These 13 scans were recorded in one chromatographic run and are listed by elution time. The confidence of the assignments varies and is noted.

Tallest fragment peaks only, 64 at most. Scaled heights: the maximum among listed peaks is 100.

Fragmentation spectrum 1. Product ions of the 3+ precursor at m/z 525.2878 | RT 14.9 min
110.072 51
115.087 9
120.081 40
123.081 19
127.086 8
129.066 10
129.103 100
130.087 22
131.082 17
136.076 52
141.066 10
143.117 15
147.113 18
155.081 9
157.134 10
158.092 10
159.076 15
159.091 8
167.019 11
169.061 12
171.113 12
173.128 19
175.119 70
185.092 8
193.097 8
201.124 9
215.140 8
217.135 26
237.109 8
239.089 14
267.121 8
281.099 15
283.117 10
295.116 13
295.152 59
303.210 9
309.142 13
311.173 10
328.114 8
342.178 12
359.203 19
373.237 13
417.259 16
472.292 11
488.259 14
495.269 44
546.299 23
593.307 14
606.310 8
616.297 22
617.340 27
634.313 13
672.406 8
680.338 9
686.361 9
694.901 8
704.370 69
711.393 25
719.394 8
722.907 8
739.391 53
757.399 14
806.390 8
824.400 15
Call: EGGLRPFISAENKR - 99%
Share of listed intensity explained: 35%
Species: Nitrospira moscoviensis
Precursor neutral mass: 1572.842 Da
Order not shown by the fragments: G2-F7
Fragment assignments: y1+ = 175.12; y2+ = 303.21; y3+ = 417.26; y4+ = 546.30; y5+ = 617.34; y6+ = 704.37; y13++ = 722.91; b7+ = 757.40; y1-NH3+ = 158.09; y6-H2O+ = 686.36; b2-H2O+ = 169.06; b5-H2O+ = 495.27; b6-NH3+ = 593.31; b7-H2O+ = 739.39; a2+ = 159.08; imm(F) = 120.08

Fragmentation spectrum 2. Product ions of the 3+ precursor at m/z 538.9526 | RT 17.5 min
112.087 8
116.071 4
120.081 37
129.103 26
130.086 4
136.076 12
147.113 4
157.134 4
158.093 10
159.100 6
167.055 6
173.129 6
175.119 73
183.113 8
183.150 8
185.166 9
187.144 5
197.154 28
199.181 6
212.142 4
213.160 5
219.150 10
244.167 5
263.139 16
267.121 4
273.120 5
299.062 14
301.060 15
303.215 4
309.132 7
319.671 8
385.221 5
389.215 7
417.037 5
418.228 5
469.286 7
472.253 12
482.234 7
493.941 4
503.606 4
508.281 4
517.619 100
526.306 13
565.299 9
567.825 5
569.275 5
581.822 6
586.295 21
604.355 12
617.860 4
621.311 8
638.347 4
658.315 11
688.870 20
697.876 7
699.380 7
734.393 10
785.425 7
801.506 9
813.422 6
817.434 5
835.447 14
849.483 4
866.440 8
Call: (-17.03)-QVRDRLTINM(+15.99)VDR - 90%
Share of listed intensity explained: 44%
Precursor neutral mass: 1613.836 Da
Order not shown by the fragments: Q1-D4, L6-M10, V11-D12
Fragment assignments: y1+ = 175.12; y3+ = 389.22; b4+ = 482.23; b5+ = 638.35; b5++ = 319.67; y1-NH3+ = 158.09; y2-NH3+ = 273.12; y4-CH4SO+ = 472.25; y5-CH4SO+ = 586.30; y6-CH4SO+ = 699.38; b5-NH3+ = 621.31; b6-NH3+ = 734.39; b7-NH3+ = 835.45; b7-NH3++ = 418.23; a2+ = 183.11; p-CH4SO+++ = 517.62; internal DRL = 385.22; imm(R-NH3) = 112.09

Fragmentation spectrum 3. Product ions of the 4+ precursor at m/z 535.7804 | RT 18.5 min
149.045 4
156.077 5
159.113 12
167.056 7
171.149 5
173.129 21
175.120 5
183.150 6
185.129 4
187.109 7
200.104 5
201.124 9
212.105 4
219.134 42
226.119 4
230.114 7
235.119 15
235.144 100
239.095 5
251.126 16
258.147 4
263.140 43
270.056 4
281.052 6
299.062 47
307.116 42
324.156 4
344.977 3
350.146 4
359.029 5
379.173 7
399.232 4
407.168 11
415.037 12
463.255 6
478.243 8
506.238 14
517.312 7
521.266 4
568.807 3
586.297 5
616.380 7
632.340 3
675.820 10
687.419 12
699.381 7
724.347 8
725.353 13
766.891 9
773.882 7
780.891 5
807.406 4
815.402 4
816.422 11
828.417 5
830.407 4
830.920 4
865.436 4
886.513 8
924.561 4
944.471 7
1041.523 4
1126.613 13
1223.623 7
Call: VYVGPDHPHQAQRPEPISL - 60%
Precursor neutral mass: 2139.092 Da
Fragment assignments: y2+ = 219.13; b2+ = 263.14; b8+ = 865.44; y2-H2O+ = 201.12; a2+ = 235.14; internal PEP = 324.16; internal PDH = 350.15; internal GPDH = 407.17

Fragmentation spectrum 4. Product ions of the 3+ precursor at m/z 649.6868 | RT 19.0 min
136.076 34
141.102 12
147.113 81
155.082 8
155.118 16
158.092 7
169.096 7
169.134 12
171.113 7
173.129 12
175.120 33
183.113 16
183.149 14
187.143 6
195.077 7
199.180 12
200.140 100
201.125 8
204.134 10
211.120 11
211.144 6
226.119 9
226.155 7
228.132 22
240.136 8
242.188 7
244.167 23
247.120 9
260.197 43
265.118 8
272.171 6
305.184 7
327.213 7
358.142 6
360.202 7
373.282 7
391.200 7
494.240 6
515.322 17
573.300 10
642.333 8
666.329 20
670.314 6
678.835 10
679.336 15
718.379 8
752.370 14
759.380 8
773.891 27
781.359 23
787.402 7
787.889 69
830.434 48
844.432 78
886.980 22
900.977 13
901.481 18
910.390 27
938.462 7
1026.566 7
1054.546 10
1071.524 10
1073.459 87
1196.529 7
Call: ARQQGTTQAEREFALLK - 90%
Share of listed intensity explained: 33%
Species: Nitrospira moscoviensis
Precursor neutral mass: 1946.039 Da
Order not shown by the fragments: A1-T6, T7-E10, R11-E12
Fragment assignments: y1+ = 147.11; y2+ = 260.20; y3+ = 373.28; y3++ = 187.14; b6+ = 642.33; b10+ = 1071.52; b12++ = 678.84; b13++ = 752.37; b14++ = 787.89; b15++ = 844.43; b16++ = 900.98; y2-H2O+ = 242.19; b2-NH3+ = 211.12; b12++ M+1 = 679.34; b16++ M+1 = 901.48

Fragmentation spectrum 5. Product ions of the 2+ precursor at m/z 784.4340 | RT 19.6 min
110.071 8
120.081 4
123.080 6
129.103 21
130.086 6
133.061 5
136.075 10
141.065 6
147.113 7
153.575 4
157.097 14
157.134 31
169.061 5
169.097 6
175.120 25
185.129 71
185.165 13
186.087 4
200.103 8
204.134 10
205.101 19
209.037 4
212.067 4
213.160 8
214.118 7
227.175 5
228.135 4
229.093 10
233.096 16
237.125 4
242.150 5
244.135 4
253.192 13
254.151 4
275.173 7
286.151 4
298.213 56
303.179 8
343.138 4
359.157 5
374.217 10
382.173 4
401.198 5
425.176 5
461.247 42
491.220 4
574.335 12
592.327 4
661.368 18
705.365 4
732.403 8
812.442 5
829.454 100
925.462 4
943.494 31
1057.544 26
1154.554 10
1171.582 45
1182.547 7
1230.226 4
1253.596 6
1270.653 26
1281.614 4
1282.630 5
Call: ALIVNNNPASISAQR - 99%
Share of listed intensity explained: 69%
Species: Nitrospira moscoviensis
Precursor neutral mass: 1566.853 Da
Order not shown by the fragments: A1-L2
Fragment assignments: y1+ = 175.12; y2+ = 303.18; y3+ = 374.22; y4+ = 461.25; y5+ = 574.34; y6+ = 661.37; y7+ = 732.40; y8+ = 829.45; y9+ = 943.49; y10+ = 1057.54; y11+ = 1171.58; y12+ = 1270.65; b2+ = 185.13; b3+ = 298.21; y2-NH3+ = 286.15; y11-NH3+ = 1154.55; a2+ = 157.13; internal PA = 169.10; internal IV-CO = 185.17; internal AQ = 200.10; internal IV = 213.16; internal VN = 214.12; internal LI = 227.18; internal NN = 229.09; internal NNN = 343.14

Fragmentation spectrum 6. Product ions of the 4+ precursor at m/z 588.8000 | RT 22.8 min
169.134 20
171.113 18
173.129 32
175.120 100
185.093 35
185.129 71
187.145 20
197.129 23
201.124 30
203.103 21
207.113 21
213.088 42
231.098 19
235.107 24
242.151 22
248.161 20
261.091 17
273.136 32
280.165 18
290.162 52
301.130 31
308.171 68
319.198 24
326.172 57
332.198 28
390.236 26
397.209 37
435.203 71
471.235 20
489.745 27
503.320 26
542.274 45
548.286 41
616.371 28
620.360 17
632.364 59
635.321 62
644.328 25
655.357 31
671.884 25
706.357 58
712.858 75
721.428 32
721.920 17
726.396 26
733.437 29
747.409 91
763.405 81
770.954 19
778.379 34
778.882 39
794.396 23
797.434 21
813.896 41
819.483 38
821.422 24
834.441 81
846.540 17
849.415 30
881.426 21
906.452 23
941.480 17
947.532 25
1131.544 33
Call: GLHYALAAMHRPQAEASLMER - 99%
Share of listed intensity explained: 40%
Species: Nitrospira moscoviensis
Precursor neutral mass: 2351.171 Da
Order not shown by the fragments: G1-L2, P12-E15, M19-E20
Fragment assignments: y1+ = 175.12; y3+ = 435.20; y4+ = 548.29; y5+ = 635.32; y6+ = 706.36; y10+ = 1131.54; y11++ = 644.33; y12++ = 712.86; y13++ = 778.38; y14++ = 813.90; y15++ = 849.42; y17++ = 941.48; b2+ = 171.11; b3+ = 308.17; b4+ = 471.24; b5+ = 542.27; b6+ = 655.36; b7+ = 726.40; b8+ = 797.43; b3-H2O+ = 290.16; y13++ M+1 = 778.88
Probably mixed in: ETLAMELAATK, 2+, precursor 589.31. Ions: b2+ = 231.10; y2+ = 248.16; y3+ = 319.20; y4+ = 390.24; y5+ = 503.32; y6+ = 632.36; y7+ = 763.41; y8+ = 834.44

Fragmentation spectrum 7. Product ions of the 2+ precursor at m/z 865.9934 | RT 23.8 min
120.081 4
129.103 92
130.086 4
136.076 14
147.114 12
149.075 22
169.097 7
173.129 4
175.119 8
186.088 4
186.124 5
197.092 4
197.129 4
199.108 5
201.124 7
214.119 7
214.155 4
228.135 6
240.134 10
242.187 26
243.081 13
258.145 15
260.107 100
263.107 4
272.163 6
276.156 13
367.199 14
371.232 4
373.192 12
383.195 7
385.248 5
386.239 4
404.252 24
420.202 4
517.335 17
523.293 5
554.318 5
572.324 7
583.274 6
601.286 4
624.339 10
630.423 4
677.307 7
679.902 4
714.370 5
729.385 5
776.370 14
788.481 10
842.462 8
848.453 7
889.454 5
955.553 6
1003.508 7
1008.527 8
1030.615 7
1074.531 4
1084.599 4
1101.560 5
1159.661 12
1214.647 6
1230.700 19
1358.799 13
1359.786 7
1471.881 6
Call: MQIKAEEISAIIKEK - 99%
Share of listed intensity explained: 65%
Species: Nitrospira moscoviensis
Precursor neutral mass: 1729.972 Da
Order not shown by the fragments: M1-Q2, E7-I8, S9-A10
Fragment assignments: y1+ = 147.11; y2+ = 276.16; y3+ = 404.25; y4+ = 517.34; y5+ = 630.42; y7+ = 788.48; y9+ = 1030.62; y10+ = 1159.66; y11+ = 1230.70; y12+ = 1358.80; y12++ = 679.90; y13+ = 1471.88; b2+ = 260.11; b3+ = 373.19; b5+ = 572.32; b10+ = 1101.56; b11+ = 1214.65; y1-H2O+ = 129.10; y1-NH3+ = 130.09; y2-H2O+ = 258.15; y3-H2O+ = 386.24; b2-NH3+ = 243.08; b5-H2O+ = 554.32; internal IS-CO = 173.13; internal IS = 201.12; internal IK = 242.19; internal ISA = 272.16; internal IKE = 371.23; internal ISAI = 385.25

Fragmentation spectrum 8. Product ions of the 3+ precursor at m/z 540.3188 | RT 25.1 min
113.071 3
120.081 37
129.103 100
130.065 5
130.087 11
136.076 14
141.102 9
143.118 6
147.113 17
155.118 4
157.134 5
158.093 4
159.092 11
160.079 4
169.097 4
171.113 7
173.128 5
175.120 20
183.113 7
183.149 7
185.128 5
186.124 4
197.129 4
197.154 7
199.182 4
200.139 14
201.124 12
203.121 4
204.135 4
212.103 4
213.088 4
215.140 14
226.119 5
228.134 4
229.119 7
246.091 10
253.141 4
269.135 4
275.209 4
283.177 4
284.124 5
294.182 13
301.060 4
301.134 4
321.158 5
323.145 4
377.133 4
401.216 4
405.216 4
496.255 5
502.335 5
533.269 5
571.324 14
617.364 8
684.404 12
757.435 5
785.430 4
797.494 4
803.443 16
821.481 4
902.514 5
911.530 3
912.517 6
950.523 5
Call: AKDLIKETALLEFK - 90%
Share of listed intensity explained: 39%
Species: Nitrospira moscoviensis
Precursor neutral mass: 1617.935 Da
Order not shown by the fragments: A1-K2, D3-K6, T8-E12
Fragment assignments: y1+ = 147.11; y2+ = 294.18; y7+ = 821.48; y8+ = 950.52; b2+ = 200.14; y1-H2O+ = 129.10; y1-NH3+ = 130.09; y3-H2O+ = 405.22; b2-NH3+ = 183.11; imm(F) = 120.08

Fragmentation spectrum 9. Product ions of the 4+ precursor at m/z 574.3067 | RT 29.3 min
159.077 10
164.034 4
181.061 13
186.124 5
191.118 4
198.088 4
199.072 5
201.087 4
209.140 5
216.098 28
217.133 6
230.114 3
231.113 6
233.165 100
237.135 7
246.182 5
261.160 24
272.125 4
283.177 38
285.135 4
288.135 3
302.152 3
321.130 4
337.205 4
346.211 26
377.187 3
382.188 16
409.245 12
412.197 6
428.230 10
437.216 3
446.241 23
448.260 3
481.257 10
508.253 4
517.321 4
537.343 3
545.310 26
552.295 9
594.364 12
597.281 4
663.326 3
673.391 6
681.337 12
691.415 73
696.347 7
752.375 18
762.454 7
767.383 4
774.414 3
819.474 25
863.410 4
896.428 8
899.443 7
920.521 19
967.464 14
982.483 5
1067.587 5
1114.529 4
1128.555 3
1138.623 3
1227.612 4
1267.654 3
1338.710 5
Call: FLSQPFHVAEAFTGAPGKYVK - 99%
Share of listed intensity explained: 75%
Species: Nitrospira moscoviensis
Precursor neutral mass: 2293.198 Da
Order not shown by the fragments: F1-L2, S3-V8, A9-E10, V20-K21
Fragment assignments: y2+ = 246.18; y3+ = 409.25; y4+ = 537.34; y5+ = 594.36; y6+ = 691.42; y6++ = 346.21; y7+ = 762.45; y8+ = 819.47; y9+ = 920.52; y10+ = 1067.59; y11+ = 1138.62; y13+ = 1338.71; b2+ = 261.16; b11+ = 1227.61; a2+ = 233.17; internal TG = 159.08; internal GK = 186.12; internal SQ-H2O = 198.09; internal AE = 201.09; internal HV-CO = 209.14; internal SQ = 216.10; internal TGA = 230.11; internal HV = 237.14; internal AEA = 272.13; internal PGK = 283.18; internal FH = 285.14; internal PFH = 382.19; internal HVAE = 437.22; internal PGKY = 446.24; internal PFHV = 481.26; internal PGKYV = 545.31; internal PFHVA = 552.30; internal PFHVAE = 681.34

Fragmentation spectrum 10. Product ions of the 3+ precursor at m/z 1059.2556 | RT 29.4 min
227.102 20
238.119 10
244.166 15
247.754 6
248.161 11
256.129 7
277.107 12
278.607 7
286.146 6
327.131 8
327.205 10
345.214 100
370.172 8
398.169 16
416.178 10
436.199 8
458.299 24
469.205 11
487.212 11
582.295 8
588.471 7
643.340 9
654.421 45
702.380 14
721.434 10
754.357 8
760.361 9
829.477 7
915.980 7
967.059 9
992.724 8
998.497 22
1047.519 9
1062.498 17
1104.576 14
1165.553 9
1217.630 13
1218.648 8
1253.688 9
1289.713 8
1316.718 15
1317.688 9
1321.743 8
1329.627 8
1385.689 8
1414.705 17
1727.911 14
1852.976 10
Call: AADGTALAGLKTHLKGPTGVVIGYDDPVLPTK - 90%
Share of listed intensity explained: 51%
Species: Nitrospira moscoviensis
Precursor neutral mass: 3174.745 Da
Order not shown by the fragments: A1-T5, L7-K15, G16-V20, Y24-D26, P27-V28, T31-K32
Fragment assignments: y2+ = 248.16; y3+ = 345.21; y4+ = 458.30; y6+ = 654.42; y9+ = 1047.52; y10+ = 1104.58; y11+ = 1217.63; y12+ = 1316.72; y17+ = 1727.91; b5+ = 416.18; b6+ = 487.21; y3-H2O+ = 327.21; b5-H2O+ = 398.17; b6-H2O+ = 469.21; b7-H2O+ = 582.30; internal GPT-H2O = 238.12; internal GPT = 256.13

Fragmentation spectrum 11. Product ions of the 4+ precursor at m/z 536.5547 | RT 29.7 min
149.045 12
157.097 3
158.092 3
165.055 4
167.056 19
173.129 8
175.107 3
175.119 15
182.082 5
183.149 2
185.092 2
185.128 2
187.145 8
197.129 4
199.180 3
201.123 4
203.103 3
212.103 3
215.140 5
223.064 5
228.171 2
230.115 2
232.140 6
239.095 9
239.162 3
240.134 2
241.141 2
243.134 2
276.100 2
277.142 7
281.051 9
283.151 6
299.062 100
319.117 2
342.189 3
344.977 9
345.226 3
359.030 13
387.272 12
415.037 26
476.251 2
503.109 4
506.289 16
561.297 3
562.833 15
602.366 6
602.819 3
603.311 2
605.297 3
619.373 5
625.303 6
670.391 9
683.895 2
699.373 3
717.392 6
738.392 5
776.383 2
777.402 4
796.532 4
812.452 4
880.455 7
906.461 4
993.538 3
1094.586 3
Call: TTVKEFAELIGQRPADIVR - 90%
Share of listed intensity explained: 22%
Species: Nitrospira moscoviensis
Precursor neutral mass: 2142.190 Da
Order not shown by the fragments: V3-A7, G11-R13, P14-D16, I17-V18
Fragment assignments: y1+ = 175.12; y3+ = 387.27; y6+ = 670.39; y9++ = 506.29; y10++ = 562.83; y11++ = 619.37; y12++ = 683.90; b2+ = 203.10; b8+ = 906.46; y1-NH3+ = 158.09; b2-H2O+ = 185.09; b15-H2O++ = 812.45; a2+ = 175.11; internal GQR = 342.19; internal KEFA = 476.25

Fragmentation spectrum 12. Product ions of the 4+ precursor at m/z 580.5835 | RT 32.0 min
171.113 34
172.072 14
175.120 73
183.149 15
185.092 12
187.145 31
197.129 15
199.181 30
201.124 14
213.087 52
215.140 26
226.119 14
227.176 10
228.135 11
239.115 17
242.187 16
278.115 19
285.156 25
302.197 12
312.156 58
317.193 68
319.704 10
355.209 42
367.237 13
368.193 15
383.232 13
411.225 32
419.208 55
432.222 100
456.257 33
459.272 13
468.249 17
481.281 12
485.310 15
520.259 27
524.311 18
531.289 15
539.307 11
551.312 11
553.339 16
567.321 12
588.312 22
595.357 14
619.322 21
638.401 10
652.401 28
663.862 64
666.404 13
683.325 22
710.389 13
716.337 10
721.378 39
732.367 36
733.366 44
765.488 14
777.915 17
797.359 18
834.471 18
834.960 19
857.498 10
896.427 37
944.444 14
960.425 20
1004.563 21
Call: LKPDVVLLDIRLPDGSGVDAAR - 99%
Share of listed intensity explained: 44%
Species: Nitrospira moscoviensis
Precursor neutral mass: 2318.305 Da
Order not shown by the fragments: L1-K2, P3-V5, I10-L12, P13-D14, G15-S16
Fragment assignments: y1+ = 175.12; y3+ = 317.19; y4+ = 432.22; y5+ = 531.29; y6+ = 588.31; y8+ = 732.37; y10+ = 944.44; y13++ = 663.86; y14++ = 721.38; y15++ = 777.92; y16++ = 834.47; b2+ = 242.19; b5+ = 553.34; b6+ = 652.40; b7+ = 765.49; y11-H2O++ = 520.26; b16-H2O++ = 857.50; internal PDV = 312.16; internal PDVV = 411.23; internal PDVVL = 524.31

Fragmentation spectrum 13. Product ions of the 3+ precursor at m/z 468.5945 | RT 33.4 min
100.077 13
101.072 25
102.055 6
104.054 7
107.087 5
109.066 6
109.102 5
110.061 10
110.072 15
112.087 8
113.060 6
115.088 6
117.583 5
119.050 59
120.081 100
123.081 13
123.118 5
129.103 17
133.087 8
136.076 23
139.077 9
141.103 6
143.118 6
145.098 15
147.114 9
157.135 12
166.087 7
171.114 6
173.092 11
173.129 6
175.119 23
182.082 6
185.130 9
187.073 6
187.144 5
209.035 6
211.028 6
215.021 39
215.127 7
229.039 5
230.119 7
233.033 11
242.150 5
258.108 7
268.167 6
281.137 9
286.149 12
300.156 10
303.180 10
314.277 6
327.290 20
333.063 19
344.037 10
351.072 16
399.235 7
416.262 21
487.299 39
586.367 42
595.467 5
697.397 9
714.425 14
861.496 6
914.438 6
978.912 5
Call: ATLADAFQVALQR - 99%
Share of listed intensity explained: 43%
Species: Nitrospira moscoviensis
Precursor neutral mass: 1402.762 Da
Order not shown by the fragments: A1-T2, L3-A6
Fragment assignments: y1+ = 175.12; y2+ = 303.18; y3+ = 416.26; y4+ = 487.30; y5+ = 586.37; y6+ = 714.43; y7+ = 861.50; b2+ = 173.09; y2-NH3+ = 286.15; y3-NH3+ = 399.24; y6-NH3+ = 697.40; b3-H2O+ = 268.17; a2+ = 145.10; internal ADA = 258.11; internal LAD = 300.16; imm(Q) = 101.07; imm(R-NH3) = 112.09; imm(F) = 120.08

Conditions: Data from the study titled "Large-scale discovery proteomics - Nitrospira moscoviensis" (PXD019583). The sample originates from Nitrospira moscoviensis. Sample conditions: strain: M-1; genome: NZ_CP011801.1; material: cells; medium: NOB mineral salts medium with nitrite; setting: membrane bioreactor, steady state; extract: membrane protein fraction (DDM solubilised). Digestion protease: trypsin. Measured on Q Exactive.